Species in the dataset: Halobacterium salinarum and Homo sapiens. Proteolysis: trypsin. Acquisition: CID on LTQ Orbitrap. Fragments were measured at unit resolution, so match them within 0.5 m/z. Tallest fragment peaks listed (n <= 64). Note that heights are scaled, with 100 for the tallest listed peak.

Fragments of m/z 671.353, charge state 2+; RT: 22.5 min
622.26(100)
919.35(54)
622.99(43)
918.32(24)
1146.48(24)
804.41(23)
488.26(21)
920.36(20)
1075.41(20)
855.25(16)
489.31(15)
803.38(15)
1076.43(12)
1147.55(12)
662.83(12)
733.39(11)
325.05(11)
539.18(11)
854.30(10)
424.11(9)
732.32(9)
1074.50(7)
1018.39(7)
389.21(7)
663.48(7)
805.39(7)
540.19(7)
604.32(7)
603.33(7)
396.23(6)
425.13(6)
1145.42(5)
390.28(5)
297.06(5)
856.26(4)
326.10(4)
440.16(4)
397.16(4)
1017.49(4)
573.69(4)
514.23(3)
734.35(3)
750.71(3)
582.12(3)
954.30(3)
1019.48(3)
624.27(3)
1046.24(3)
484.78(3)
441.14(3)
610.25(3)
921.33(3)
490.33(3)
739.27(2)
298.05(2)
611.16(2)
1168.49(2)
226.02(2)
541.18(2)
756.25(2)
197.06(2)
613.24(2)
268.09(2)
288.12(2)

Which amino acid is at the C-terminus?
R, that is, arginine.

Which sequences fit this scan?
VPAGVDAEDVTIR - 99%

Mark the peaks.
288.12 → y2
389.21 → y3
488.26 → y4
603.33 → y5
732.32 → y6
803.38 → y7
918.32 → y8
1017.49 → y9
1074.50 → y10
1145.42 → y11
622.26 → y12^2
197.06 → b2
268.09 → b3
325.05 → b4
424.11 → b5
539.18 → b6
610.25 → b7
739.27 → b8
854.30 → b9
297.06 → a4
396.23 → a5